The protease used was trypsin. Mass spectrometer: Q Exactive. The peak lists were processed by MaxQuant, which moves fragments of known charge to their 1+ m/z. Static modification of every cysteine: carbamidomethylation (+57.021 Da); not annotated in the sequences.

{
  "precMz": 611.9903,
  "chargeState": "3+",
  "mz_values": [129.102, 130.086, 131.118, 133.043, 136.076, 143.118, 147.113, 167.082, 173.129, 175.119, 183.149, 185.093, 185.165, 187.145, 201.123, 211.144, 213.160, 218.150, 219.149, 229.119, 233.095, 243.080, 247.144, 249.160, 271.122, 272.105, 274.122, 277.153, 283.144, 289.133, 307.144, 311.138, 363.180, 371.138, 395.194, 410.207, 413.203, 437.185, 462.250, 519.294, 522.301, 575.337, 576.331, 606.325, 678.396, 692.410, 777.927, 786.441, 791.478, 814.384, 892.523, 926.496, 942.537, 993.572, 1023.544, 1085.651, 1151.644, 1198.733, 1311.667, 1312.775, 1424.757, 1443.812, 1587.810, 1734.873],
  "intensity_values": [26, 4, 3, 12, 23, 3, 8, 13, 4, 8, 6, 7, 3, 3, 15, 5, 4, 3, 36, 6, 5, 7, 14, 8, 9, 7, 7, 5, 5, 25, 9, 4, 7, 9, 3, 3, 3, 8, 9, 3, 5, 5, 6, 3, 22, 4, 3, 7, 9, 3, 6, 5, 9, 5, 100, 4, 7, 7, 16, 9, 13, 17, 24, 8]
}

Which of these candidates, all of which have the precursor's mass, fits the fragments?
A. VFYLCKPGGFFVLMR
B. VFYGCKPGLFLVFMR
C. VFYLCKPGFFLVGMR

VFYLCKPGFFLVGMR, option C.

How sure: 0.99
Interpreted peaks: Imm-C(cam) = 133.043; Imm-Y = 136.076; y1 = 175.119; internal LV-CO = 185.165; internal LV = 213.160; a2 = 219.149; b2 = 247.144; internal YL-CO = 249.160; internal LC = 274.122; internal YL = 277.153; internal FY-CO = 283.144; y2-NH3 = 289.133; internal FY = 311.138; y3 = 363.180; b3 = 410.207; internal YLC = 437.185; y4 = 462.250; y5 = 575.337; y10(2+) = 576.331; parent-NH3(3+) = 606.325; y8 = 926.496; y9 = 1023.544; y10 = 1151.644; y11 = 1311.667; y12 = 1424.757; y13 = 1587.810; y14 = 1734.873